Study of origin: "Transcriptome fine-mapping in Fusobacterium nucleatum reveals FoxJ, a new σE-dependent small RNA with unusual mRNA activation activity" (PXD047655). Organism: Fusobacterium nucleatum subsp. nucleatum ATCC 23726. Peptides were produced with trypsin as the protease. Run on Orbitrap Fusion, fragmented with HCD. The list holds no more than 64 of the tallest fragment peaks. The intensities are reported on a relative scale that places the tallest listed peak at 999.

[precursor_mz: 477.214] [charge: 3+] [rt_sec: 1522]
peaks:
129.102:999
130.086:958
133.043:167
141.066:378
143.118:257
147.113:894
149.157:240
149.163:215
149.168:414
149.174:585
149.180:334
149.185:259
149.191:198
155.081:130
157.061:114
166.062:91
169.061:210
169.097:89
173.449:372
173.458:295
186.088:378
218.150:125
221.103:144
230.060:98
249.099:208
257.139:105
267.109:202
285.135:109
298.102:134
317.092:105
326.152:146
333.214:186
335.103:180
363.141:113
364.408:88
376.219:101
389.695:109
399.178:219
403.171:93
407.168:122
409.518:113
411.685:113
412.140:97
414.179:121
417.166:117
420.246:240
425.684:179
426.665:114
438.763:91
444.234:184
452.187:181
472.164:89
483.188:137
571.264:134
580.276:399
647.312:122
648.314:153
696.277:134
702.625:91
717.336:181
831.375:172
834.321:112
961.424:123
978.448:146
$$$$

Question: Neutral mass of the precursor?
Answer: With 1.00728 as the proton mass, (m/z − 1.00728) × 3 = 1428.620 Da.

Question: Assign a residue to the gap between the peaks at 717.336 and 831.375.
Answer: The spacing of 114.039 matches asparagine (N), whose residue mass is 114.043.

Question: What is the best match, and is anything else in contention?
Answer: ANEHFNHC(+57.02)SSVK
Confidence: very strong, 99%
Alternative assignments: none

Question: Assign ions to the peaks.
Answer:
m/z 129.102: y1-H2O
m/z 130.086: y1-NH3
m/z 133.043: immonium C(cam)
m/z 147.113: y1
m/z 169.061: b2-NH3
m/z 186.088: b2
m/z 298.102: b3-NH3
m/z 317.092: int(C(+57.02)SS-H2O)
m/z 333.214: y3
m/z 335.103: int(C(+57.02)SS)
m/z 399.178: int(HFN)
m/z 412.140: int(NHC(+57.02))
m/z 414.179: int(EHF)
m/z 417.166: b7-NH3++
m/z 420.246: y4
m/z 425.684: b7++
m/z 452.187: b4
m/z 472.164: int(HC(+57.02)SS)
m/z 580.276: y5
m/z 696.277: b6-NH3
m/z 717.336: y6
m/z 831.375: y7
m/z 961.424: y8-NH3
m/z 978.448: y8

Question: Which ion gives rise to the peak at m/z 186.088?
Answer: m/z 186.088: b2, the first 2 residues (AN), charge 1+.

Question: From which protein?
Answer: Glucose-1-phosphate adenylyltransferase, GlgD subunit (glgD, D5RDM0), residues 155 to 166.

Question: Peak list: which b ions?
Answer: b2, b4 and b7.

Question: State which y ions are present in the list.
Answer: y1, y3, y4, y5, y6, y7 and y8.